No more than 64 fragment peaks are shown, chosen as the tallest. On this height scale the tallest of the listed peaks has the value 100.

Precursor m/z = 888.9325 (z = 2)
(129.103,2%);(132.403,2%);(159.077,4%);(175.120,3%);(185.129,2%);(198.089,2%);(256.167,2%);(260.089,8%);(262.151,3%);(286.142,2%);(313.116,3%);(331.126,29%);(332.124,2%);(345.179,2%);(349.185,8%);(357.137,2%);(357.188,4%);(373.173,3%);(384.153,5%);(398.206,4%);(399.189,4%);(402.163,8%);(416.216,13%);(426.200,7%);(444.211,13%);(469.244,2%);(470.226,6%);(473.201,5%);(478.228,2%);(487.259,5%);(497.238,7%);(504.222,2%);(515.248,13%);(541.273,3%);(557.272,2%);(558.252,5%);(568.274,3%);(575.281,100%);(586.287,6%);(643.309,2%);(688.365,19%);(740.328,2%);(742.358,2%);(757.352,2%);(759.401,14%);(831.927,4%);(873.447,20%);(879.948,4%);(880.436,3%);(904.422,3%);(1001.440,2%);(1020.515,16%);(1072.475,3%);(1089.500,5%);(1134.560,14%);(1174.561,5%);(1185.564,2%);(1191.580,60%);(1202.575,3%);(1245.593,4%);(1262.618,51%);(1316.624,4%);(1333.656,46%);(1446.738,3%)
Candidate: ASGDIAAGNFNALPESSR
How sure: 0.99
Precursor error: +3.7 ppm
Explained intensity: 88%
Cleavages seen: 15 of 17
From protein: Methyl-accepting chemotaxis protein (DVU_1857, Q72AY3)
Precursor neutral mass: 1775.850 Da
Residues whose order the peaks leave open: A1-S2, G3-D4
Marked peaks: b2 at 159.077, y1 at 175.120, IA internal at 185.129, b3-H2O at 198.089, IAA internal at 256.167, SGD internal at 260.089, y2 at 262.151, GDI internal at 286.142, b4-H2O at 313.116, b4 at 331.126, y3 at 349.185, SGDI internal at 373.173, a5 at 416.216, b5-H2O at 426.200, b5 at 444.211, y4 at 478.228, b6-H2O at 497.238, b6 at 515.248, y5-H2O at 557.272, y5-NH3 at 558.252, b7-H2O at 568.274, y5 at 575.281, b7 at 586.287, b8 at 643.309, y6 at 688.365, b9-NH3 at 740.328, b9 at 757.352, y7 at 759.401, y8 at 873.447, b10 at 904.422, b11-NH3 at 1001.440, y9 at 1020.515, b12-NH3 at 1072.475, b12 at 1089.500, y10 at 1134.560, y11-NH3 at 1174.561, b13-NH3 at 1185.564, y11 at 1191.580, b13 at 1202.575, y12-NH3 at 1245.593, y12 at 1262.618, y13-NH3 at 1316.624, y13 at 1333.656, y14 at 1446.738

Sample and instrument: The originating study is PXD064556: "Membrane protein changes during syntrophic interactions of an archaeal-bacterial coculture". The study covers Nitratidesulfovibrio vulgaris str. Hildenborough and Methanococcus maripaludis S2. Experimental condition: material: whole cells; medium: CCMA medium, anaerobic, 37 °C; time: stationary phase. Digestion of the proteins employed trypsin. Instrument used: Orbitrap Exploris 480. Fragmentation used: HCD.